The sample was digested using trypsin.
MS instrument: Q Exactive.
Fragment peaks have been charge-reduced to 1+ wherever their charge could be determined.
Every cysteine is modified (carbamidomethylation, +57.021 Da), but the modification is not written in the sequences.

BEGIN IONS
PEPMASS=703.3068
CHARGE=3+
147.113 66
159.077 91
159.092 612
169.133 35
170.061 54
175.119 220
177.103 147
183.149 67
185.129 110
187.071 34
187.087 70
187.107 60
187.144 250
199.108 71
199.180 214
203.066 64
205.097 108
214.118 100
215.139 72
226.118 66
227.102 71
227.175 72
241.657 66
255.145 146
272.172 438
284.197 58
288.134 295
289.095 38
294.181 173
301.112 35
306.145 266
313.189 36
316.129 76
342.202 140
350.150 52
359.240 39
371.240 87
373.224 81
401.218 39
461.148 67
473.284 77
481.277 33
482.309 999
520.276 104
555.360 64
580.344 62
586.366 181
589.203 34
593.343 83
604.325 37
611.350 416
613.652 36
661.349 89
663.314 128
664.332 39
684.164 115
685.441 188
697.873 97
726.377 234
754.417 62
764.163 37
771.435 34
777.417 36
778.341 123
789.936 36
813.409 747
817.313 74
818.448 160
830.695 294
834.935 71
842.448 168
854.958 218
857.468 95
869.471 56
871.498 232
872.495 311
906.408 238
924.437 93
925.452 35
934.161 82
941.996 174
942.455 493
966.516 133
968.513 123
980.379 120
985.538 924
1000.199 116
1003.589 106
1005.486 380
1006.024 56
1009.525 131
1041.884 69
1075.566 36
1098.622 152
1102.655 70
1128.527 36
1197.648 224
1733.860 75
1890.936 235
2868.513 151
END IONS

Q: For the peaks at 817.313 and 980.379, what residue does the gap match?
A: The gap comes to 163.066. The residue that fits is tyrosine (Y), residue mass 163.063.

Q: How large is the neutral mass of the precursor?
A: 2106.899 Da, obtained as 3 × (m/z − 1.00728).

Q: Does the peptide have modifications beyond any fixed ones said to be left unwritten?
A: Negative.

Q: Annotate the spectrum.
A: 175.119 = y1 +R, 272.172 = y2 +P, 482.309 = y4 +PI, 241.657 = y4++, 611.350 = y5 +E, 726.377 = y6 +D, 813.409 = y7 +S, 942.455 = y8 +E, 1128.527 = y9 +W, 187.071 = b2 +DA, 301.112 = b3 +N, 461.148 = b4 +C, 589.203 = b5 +Q, 817.313 = b7 +LD, 980.379 = b8 +Y, 255.145 = y2-NH3, 593.343 = y5-H2O, 924.437 = y8-H2O, 159.077 = a2, 159.092 = W immonium

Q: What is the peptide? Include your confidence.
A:
1. DANCQLDYWESDEPIPR (prob. 99%)

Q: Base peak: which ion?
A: The peak at m/z 482.309 is y4: the last 4 residues (PIPR), charge 1+.

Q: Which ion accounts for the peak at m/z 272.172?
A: m/z 272.172 is due to y2, that is, the last 2 residues (PR), charge 1+.

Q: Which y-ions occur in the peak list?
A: y1, y2, y4, y5, y6, y7, y8 and y9.